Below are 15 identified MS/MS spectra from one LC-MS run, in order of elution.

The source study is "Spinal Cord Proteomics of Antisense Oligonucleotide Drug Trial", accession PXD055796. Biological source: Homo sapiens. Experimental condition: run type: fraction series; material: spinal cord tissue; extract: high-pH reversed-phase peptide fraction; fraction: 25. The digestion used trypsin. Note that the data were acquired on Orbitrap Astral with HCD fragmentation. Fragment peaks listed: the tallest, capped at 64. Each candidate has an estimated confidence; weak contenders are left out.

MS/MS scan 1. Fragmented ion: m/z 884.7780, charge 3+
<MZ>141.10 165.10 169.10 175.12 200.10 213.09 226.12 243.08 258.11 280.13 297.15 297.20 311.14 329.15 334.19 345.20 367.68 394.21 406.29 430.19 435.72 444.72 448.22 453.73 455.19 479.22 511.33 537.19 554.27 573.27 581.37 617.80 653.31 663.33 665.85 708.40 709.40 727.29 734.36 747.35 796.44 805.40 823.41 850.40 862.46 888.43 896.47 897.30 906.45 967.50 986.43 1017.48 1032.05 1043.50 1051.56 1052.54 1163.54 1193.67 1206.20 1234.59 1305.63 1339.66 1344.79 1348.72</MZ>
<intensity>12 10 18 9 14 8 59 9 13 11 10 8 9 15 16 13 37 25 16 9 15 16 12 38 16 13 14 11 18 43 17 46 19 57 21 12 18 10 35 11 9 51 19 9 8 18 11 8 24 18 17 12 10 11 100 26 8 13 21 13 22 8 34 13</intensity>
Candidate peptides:
1) [+304.2071]-GEGDAATEQAAPQAPASSEEK[+304.2071], probability 0.99
Explained peaks:
709.40 y3
796.44 y4
1051.56 y7
663.33 b4
734.36 b5
805.40 b6
906.45 b7
1163.54 b9
1234.59 b10
1305.63 b11
665.85 y10-NH3 2+
888.43 b7-H2O
1017.48 b8-H2O
258.11 internal-DAA
297.15 internal-APQ
329.15 internal-EQA
394.21 internal-PQAP
430.19 internal-ATEQ

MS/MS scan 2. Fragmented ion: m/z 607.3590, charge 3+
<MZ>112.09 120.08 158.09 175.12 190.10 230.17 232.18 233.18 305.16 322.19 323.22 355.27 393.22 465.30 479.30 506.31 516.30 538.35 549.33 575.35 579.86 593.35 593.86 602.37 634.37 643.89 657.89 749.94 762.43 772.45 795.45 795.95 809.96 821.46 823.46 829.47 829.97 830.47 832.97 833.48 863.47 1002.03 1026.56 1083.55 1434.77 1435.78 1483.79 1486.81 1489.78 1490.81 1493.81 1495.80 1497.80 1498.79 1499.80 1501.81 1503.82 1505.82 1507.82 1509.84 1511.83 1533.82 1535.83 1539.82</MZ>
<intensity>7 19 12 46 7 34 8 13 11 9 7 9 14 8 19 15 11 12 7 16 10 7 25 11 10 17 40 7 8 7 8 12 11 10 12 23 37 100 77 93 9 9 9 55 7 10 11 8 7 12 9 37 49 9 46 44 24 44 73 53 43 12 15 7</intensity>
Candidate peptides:
1) [+304.2071]-K[+304.2071]GYTQQLAFR, probability 0.99
Explained peaks:
175.12 y1
322.19 y2
393.22 y3
506.31 y4
634.37 y5
762.43 y6
863.47 y7
1083.55 y9
479.30 b3 2+
593.86 b5 2+
657.89 b6 2+
749.94 b8 2+
158.09 y1-NH3
305.16 y2-NH3
112.09 immonium R-NH3
120.08 immonium F

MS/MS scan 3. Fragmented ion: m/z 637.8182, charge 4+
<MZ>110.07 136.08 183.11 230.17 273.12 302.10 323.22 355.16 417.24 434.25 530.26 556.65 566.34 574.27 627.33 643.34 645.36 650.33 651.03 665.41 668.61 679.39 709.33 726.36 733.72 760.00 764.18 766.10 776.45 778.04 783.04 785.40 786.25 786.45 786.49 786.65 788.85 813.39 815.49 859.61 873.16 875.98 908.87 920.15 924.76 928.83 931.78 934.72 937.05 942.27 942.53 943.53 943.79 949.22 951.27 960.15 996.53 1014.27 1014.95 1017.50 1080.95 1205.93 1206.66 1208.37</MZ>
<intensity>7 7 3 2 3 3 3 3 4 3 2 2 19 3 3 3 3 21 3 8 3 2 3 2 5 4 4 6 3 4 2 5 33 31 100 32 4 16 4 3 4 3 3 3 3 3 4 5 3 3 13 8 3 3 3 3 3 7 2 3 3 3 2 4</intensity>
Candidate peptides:
1) [+304.2071]-ETDYPAGEDLSESGQVDK[+304.2071], probability 0.90
Explained peaks:
566.34 y2
665.41 y3
434.25 b1
650.33 b3
813.39 b4
776.45 y4-NH3
417.24 y5-NH3 2+
136.08 immonium Y

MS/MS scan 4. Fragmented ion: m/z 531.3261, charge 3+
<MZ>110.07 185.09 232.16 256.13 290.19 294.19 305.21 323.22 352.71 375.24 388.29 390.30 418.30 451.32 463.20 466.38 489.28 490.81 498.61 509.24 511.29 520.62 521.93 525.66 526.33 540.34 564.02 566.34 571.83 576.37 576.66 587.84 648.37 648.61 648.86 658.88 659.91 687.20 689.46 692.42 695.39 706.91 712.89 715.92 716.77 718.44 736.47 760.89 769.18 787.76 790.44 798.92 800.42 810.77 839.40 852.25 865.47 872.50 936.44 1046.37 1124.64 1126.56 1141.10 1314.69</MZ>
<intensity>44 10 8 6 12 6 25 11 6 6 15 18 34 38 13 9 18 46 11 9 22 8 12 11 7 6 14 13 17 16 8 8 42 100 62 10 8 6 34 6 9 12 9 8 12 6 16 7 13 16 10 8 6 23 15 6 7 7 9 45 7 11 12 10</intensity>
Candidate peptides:
1) [+304.2071]-LSALLSHDK[+304.2071], probability 0.99
Explained peaks:
451.32 y1
566.34 y2
790.44 y4
587.84 y8 2+
418.30 b1
576.37 b3
689.46 b4
390.30 a1
110.07 immonium H
305.21 whole tag

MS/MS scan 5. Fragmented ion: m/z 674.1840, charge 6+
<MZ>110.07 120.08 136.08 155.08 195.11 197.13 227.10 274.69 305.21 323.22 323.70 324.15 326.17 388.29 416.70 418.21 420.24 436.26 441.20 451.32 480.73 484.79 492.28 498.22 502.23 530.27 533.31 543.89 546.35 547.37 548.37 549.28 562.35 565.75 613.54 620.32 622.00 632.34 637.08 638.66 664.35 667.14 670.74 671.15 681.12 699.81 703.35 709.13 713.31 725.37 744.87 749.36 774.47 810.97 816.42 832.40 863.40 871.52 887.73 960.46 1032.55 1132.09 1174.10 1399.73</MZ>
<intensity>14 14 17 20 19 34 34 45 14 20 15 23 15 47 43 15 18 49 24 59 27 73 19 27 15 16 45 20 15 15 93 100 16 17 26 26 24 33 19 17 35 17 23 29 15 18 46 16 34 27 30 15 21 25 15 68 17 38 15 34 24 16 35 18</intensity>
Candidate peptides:
1) [+304.2071]-DEPGEQVELK[+304.2071]EEAEAPVEDGSQPPPPEPK[+304.2071], probability 0.90
Explained peaks:
451.32 y1
548.37 y2
274.69 y2 2+
774.47 y4
871.52 y5
436.26 y5 2+
484.79 y6 2+
533.31 y7 2+
420.24 b1
549.28 b2
703.35 b4
832.40 b5
960.46 b6
1132.09 b15 2+
632.34 y9-NH3 2+
155.08 internal-PG
195.11 internal-PP
197.13 internal-PV
227.10 internal-EP
324.15 internal-PPE
326.17 internal-PVE
441.20 internal-PVED
498.22 internal-PVEDG
562.35 internal-K[+304.2071]E
305.21 whole tag

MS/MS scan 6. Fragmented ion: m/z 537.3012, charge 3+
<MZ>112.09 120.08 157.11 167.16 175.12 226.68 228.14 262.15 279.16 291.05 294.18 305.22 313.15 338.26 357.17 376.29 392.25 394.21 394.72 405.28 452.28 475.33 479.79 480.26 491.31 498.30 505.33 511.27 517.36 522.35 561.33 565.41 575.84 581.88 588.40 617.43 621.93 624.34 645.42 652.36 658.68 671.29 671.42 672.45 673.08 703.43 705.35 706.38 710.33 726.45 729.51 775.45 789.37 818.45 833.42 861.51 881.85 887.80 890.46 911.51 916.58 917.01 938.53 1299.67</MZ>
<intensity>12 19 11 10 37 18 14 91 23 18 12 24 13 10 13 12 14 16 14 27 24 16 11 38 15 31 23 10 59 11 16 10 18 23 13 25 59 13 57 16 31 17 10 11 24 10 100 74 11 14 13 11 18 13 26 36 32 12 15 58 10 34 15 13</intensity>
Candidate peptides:
1) [+304.2071]-VLQLM[+15.9949]NLTDSR, probability 0.95
Explained peaks:
175.12 y1
262.15 y2
705.35 y6
517.36 b2
645.42 b3
376.29 a1
617.43 a3
112.09 immonium R-NH3
305.22 whole tag

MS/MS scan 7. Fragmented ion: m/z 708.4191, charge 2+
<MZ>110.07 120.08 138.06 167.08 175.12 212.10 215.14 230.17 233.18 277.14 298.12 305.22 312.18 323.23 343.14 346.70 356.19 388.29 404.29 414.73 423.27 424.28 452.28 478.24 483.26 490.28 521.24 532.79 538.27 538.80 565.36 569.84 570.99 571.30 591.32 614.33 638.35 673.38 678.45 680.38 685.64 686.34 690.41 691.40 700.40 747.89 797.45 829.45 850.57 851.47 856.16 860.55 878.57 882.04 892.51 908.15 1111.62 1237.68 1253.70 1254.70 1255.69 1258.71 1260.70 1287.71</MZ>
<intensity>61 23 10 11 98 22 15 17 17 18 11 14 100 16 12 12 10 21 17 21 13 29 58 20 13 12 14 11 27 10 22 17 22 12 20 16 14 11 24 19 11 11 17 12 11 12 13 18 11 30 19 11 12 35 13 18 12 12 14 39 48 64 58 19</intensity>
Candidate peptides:
1) [+304.2071]-FLLSLPEHR, probability 0.99
Explained peaks:
175.12 y1
312.18 y2
538.27 y4
851.47 y7
452.28 b1
565.36 b2
678.45 b3
878.57 b5
521.24 y4-NH3
860.55 b5-H2O
424.28 a1
850.57 a5
110.07 immonium H
120.08 immonium F

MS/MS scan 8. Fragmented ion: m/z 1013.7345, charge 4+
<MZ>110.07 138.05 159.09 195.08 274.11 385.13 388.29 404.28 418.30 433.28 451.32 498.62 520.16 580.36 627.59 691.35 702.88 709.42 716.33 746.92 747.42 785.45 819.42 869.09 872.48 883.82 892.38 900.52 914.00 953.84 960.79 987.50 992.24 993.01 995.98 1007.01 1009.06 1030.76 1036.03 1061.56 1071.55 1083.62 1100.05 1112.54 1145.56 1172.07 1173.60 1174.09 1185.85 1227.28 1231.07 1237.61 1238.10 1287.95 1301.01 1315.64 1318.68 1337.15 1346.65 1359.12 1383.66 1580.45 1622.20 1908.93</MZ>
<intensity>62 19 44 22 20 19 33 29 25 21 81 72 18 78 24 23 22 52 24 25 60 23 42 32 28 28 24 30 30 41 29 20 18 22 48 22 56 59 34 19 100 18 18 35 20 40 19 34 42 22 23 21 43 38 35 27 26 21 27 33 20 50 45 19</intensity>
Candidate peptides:
1) [+304.2071]-QGVDDIEK[+304.2071]FEDEGAGFEESSETGDYEEK[+304.2071], probability 0.99
Explained peaks:
451.32 y1
580.36 y2
709.42 y3
872.48 y4
987.50 y5
1145.56 y7
433.28 b1
819.42 b5
1061.56 b7
747.42 b8 2+
1036.03 b13 2+
1071.55 b14 2+
1100.05 b15 2+
1173.60 b16 2+
1238.10 b17 2+
716.33 y10-NH3 2+
1337.15 b19-H2O 2+
1174.09 b16 2+ M+1

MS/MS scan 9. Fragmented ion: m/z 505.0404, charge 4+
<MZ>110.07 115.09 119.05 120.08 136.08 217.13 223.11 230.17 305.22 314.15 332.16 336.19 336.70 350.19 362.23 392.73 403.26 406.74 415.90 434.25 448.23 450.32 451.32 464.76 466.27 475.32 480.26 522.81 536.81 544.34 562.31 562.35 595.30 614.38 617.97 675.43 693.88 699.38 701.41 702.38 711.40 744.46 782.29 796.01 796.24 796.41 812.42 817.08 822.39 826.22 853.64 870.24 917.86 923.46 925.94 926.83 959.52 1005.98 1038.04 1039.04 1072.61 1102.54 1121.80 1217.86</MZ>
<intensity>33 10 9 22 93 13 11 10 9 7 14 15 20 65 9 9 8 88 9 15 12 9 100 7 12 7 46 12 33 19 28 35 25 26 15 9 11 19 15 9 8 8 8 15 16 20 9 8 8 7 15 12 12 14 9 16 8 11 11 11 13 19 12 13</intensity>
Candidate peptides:
1) [+304.2071]-EQHLFLPFSYK[+304.2071], probability 0.99
Explained peaks:
451.32 y1
614.38 y2
701.41 y3
434.25 b1
562.31 b2
699.38 b3
350.19 b3 2+
406.74 b4 2+
959.52 b5
480.26 b5 2+
1072.61 b6
536.81 b6 2+
702.38 b9 2+
464.76 y5-NH3 2+
693.88 b9-NH3 2+
314.15 internal-PFS-H2O
332.16 internal-PFS
110.07 immonium H
120.08 immonium F
136.08 immonium Y

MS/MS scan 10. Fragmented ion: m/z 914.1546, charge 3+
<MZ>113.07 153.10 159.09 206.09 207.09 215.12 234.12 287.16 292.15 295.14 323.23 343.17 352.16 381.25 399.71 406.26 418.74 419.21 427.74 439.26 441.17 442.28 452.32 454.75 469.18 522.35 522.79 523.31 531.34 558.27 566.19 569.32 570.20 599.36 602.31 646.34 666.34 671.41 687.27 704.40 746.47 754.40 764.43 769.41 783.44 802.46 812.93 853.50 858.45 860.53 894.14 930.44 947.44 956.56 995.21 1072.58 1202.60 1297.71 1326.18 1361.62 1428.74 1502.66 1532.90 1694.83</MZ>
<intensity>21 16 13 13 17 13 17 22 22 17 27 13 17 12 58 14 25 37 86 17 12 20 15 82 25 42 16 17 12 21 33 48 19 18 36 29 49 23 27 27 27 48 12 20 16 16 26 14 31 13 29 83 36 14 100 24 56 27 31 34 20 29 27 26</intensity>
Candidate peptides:
1) [+304.2071]-LNHNAAFMQIPMGLEGNFK[+304.2071], probability 0.90
Explained peaks:
769.41 y11 2+
783.44 b4
427.74 b5 2+
1072.58 b7
602.31 b8 2+
666.34 b9 2+
454.75 b6-NH3 2+

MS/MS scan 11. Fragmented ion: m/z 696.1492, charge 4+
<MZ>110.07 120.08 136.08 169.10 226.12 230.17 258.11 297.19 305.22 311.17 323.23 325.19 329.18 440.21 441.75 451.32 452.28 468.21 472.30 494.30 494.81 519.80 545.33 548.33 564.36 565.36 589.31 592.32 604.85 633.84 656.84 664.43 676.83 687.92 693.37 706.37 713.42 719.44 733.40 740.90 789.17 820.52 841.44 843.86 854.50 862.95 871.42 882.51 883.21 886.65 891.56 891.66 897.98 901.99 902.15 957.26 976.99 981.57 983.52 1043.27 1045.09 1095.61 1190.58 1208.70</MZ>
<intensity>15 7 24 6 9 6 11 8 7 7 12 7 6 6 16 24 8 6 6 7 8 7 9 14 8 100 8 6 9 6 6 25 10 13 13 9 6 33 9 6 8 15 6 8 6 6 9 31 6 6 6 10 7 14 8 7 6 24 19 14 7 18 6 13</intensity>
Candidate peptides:
1) [+304.2071]-FLPGYVGGIQEGAVTPAGVVNK[+304.2071], probability 0.99
Explained peaks:
451.32 y1
664.43 y3
820.52 y5
891.56 y6
494.81 y7 2+
545.33 y8 2+
452.28 b1
565.36 b2
719.44 b4
882.51 b5
981.57 b6
1095.61 b8
1208.70 b9
548.33 y2-NH3
854.50 a5
169.10 internal-PA
226.12 internal-PAG
258.11 internal-QE
325.19 internal-PAGV
329.18 internal-GAVT
120.08 immonium F
136.08 immonium Y
305.22 whole tag

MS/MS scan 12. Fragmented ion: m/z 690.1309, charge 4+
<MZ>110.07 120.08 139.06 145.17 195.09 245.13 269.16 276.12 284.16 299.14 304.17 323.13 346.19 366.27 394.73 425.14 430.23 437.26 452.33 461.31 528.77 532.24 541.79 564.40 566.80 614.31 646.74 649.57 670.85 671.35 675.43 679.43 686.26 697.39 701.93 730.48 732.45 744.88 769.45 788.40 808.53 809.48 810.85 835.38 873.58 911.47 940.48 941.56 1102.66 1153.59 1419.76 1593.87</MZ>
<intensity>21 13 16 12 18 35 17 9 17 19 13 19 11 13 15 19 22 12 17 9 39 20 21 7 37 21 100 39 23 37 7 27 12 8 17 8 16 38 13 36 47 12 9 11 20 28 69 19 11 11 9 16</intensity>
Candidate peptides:
1) [+304.2071]-TVIGDHGDELFSVFGAPFLK[+304.2071], probability 0.90
Explained peaks:
564.40 y2
675.43 b4
671.35 b10 2+
744.88 b11 2+
788.40 b12 2+
911.47 b14 2+
304.17 internal-VFG
425.14 internal-DHGD
110.07 immonium H
120.08 immonium F

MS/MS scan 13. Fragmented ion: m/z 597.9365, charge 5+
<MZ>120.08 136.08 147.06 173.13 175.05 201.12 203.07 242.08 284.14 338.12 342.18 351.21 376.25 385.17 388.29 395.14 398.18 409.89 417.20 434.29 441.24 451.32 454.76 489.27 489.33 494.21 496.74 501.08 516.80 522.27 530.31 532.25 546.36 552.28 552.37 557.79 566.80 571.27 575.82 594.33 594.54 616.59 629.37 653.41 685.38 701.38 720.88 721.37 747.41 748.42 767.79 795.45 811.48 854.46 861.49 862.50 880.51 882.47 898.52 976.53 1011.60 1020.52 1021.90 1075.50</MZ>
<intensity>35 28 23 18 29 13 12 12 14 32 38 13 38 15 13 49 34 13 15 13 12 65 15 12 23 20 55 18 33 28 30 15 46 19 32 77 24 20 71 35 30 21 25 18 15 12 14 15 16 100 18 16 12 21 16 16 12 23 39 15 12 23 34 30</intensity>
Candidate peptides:
1) [+304.2071]-ALGSDLDSSLASLVGNLGISGTTTK[+304.2071], probability 0.99
Explained peaks:
451.32 y1
552.37 y2
653.41 y3
811.48 y5
898.52 y6
1011.60 y7
376.25 b1
489.33 b2
546.36 b3
748.42 b5
861.49 b6
976.53 b7
434.29 y1-NH3
880.51 y6-H2O
441.24 y6-NH3 2+
594.33 precursor-H2O 5+
594.54 precursor-NH3 5+
342.18 internal-GNLG
862.50 b6 M+1

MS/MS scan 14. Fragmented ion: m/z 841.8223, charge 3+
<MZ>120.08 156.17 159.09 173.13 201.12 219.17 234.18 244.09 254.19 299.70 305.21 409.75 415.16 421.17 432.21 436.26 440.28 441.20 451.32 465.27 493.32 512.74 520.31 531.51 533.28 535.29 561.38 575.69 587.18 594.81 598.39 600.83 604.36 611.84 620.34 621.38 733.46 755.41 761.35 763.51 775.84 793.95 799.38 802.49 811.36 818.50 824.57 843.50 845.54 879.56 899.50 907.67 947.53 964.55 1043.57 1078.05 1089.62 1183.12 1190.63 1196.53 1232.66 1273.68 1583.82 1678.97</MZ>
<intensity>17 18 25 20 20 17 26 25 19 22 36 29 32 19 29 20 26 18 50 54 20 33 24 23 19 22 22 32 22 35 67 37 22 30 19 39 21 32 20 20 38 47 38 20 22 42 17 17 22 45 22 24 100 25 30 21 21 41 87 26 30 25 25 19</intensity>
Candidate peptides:
1) [+304.2071]-ELGLTEQDIIDLPALFK[+304.2071], probability 0.90
Explained peaks:
451.32 y1
598.39 y2
299.70 y2 2+
879.56 y5
440.28 y5 2+
604.36 b3
818.50 b5
947.53 b6
1190.63 b8
120.08 immonium F
305.21 whole tag

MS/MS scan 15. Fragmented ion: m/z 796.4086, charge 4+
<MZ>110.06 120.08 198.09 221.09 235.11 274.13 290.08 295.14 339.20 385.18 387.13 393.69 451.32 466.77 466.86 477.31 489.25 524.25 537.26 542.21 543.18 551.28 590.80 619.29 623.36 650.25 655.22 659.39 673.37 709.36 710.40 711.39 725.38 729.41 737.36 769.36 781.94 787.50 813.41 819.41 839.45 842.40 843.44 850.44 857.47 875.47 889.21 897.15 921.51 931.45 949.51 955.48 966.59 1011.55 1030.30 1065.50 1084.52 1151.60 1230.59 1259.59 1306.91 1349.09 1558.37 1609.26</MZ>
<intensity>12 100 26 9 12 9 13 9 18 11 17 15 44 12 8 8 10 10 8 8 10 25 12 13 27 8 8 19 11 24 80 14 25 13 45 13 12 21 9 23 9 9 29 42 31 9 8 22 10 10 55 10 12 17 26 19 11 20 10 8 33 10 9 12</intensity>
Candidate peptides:
1) [+304.2071]-MDWLVPATC[+57.0215]EPIQSVFFFSGDK[+304.2071], probability 0.90
Explained peaks:
451.32 y1
623.36 y3
710.40 y4
857.47 y5
1151.60 y7
551.28 b2
737.36 b3
850.44 b4
949.51 b5
839.45 y5-H2O
709.36 a3
921.51 a5
235.11 internal-FS
290.08 internal-C[+57.0215]E
295.14 internal-FF
339.20 internal-PIQ
387.13 internal-C[+57.0215]EP
120.08 immonium F